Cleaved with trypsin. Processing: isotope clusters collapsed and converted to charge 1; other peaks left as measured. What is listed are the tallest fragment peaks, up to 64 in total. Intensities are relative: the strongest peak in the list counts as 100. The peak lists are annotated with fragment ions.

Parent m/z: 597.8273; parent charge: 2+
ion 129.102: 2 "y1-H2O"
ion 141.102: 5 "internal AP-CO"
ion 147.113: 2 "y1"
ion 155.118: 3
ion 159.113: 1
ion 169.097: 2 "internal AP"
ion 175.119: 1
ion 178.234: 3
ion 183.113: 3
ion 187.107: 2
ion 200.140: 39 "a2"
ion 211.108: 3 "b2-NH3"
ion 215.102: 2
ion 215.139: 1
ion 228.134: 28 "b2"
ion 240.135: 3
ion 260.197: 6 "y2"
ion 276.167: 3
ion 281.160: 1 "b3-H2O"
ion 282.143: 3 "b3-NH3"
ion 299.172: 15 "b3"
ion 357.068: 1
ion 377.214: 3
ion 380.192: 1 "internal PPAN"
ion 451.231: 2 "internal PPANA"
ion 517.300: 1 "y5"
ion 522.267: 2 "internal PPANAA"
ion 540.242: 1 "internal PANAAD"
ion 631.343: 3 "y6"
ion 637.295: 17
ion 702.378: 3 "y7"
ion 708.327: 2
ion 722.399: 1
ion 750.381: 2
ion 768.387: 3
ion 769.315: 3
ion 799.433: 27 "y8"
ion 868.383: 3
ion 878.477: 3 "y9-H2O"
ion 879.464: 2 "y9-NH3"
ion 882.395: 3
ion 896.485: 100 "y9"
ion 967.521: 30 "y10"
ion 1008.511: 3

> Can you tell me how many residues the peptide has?
Its length is 12 residues.

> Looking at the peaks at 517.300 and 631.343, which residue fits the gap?
A gap of 114.043 fits asparagine (N), residue mass 114.043.

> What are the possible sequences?
NIAPPANAADLK
Probability: 0.99